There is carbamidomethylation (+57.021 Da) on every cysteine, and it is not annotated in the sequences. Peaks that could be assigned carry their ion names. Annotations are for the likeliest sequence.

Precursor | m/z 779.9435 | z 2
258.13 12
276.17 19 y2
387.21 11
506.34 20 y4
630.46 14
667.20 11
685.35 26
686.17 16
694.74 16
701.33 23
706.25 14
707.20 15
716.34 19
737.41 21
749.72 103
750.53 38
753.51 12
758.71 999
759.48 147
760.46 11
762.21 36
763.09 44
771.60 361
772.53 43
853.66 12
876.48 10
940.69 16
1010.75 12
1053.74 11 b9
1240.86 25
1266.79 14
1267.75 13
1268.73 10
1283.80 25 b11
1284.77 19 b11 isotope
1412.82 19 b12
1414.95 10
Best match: (carb)-LLKREGLSLTEEK (45%) or LLK(carb)REGLSLTEEK (20%)

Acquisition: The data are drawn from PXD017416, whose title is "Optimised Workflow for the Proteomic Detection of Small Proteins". The sample was taken from Bacillus subtilis subsp. subtilis str. 168. The sample: strain: 168 trp+; material: cells; extract: Lys-C digest; method: LTQ Orbitrap Elite, CID. Fragment ions were generated by CID. Fragments were measured at unit resolution, so match them within 0.5 m/z.